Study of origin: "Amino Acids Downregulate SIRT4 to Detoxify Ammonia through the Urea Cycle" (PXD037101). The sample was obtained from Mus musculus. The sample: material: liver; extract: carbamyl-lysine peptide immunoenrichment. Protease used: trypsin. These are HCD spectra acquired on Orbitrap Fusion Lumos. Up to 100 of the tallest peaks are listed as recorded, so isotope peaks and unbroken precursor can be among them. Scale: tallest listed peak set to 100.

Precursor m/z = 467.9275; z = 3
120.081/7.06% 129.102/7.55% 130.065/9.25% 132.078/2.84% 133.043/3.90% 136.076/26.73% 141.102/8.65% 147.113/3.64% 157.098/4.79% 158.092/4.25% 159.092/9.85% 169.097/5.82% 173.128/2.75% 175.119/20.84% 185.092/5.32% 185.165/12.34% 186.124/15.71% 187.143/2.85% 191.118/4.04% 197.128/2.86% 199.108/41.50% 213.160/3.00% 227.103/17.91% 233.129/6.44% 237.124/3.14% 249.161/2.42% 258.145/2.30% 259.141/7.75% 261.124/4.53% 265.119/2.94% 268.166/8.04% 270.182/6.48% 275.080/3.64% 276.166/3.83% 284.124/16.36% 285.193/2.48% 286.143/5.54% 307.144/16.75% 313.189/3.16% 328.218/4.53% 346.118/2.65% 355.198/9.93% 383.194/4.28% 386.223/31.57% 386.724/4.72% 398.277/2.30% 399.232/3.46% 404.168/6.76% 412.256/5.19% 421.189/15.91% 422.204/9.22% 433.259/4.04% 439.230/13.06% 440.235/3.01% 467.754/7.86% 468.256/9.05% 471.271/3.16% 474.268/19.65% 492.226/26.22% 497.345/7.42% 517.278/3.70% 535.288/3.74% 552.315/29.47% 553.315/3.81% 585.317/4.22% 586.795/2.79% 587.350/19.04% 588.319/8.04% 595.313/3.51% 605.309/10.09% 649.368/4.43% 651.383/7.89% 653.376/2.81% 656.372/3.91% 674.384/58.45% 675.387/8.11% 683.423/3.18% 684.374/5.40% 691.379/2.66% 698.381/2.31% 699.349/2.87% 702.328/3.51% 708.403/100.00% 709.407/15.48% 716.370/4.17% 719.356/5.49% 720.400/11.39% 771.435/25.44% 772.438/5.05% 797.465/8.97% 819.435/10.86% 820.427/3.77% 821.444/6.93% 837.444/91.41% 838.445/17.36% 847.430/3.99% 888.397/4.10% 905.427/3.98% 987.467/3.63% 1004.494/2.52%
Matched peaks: y1 +K 147.11; y2 +C(cam) 307.14; y3 +N 421.19; y4 +A 492.23; y5 +L 605.31; y6 +N 719.36; y7 +W 905.43; y8 +V 1004.49; y9++ +K(cam) 595.31; b2 +LV 213.16; b3 +K(cam) 398.28; b4 +V 497.35; b5 +W 683.42; b6 +N 797.47; b6++ 399.23; y1-H2O 129.10; y3-NH3 404.17; y6-NH3 702.33; y7-NH3 888.40; y8-NH3 987.47; y9-NH3++ 586.80; a2 185.17; Imm-C(cam) 133.04; Imm-W 159.09
Leading candidate: LVK(cam)VWNLANC(cam)K
Confidence: very likely
Close rivals: none
PTMs: carbamidomethylation on K3 and carbamidomethylation on C10 | Molecular formula: C63H104N18O16S | Calculated monoisotopic mass: 1400.7598 Da | Precursor mass error: +0.6 ppm | Backbone bonds with an ion: 9 of 10 | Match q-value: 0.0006 | From protein: Small ribosomal subunit protein RACK1 (Rack1, P68040) | Location: 173-183 | Residues the ladder does not order: L1-V2